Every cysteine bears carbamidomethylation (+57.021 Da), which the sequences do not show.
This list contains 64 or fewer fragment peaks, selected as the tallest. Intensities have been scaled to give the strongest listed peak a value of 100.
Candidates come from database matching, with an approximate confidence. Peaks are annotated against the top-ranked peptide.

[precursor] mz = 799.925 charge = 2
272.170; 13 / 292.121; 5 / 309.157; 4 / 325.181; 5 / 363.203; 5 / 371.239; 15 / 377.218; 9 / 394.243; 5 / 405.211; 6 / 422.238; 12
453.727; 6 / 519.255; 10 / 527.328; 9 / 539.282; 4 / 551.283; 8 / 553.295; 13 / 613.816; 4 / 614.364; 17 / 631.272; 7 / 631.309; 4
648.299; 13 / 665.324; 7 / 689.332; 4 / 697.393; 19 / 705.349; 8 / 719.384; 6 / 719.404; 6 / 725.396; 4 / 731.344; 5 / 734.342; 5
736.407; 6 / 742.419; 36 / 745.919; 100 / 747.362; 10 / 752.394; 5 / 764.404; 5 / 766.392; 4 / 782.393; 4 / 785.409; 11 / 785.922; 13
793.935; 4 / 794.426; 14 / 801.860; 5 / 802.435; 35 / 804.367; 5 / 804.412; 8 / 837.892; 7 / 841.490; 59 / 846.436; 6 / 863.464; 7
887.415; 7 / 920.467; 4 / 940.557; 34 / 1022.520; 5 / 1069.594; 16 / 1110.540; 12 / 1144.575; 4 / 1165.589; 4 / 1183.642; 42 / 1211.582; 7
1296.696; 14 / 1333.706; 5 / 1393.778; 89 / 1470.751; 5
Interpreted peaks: 1022.520 -> y8, 1470.751 -> y12, 363.203 -> b3 +KFS, 920.467 -> b8, 804.367 -> b7-NH3, 1144.575 -> b10-NH3
Match: KFSTIDEVLQYQK 0.90
Bonds covered: 4 of 12 | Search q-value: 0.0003 | Stretches of unproven order: F2-S3, T4-I5, D6-V8, L9-K13

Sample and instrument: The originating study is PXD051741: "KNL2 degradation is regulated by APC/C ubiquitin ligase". In terms of species, the sample is from Arabidopsis thaliana. The sample: extract: IgG bead affinity purification, in-gel tryptic digest. The protein sample was treated with trypsin for digestion. Mass spectrometer used: maXis.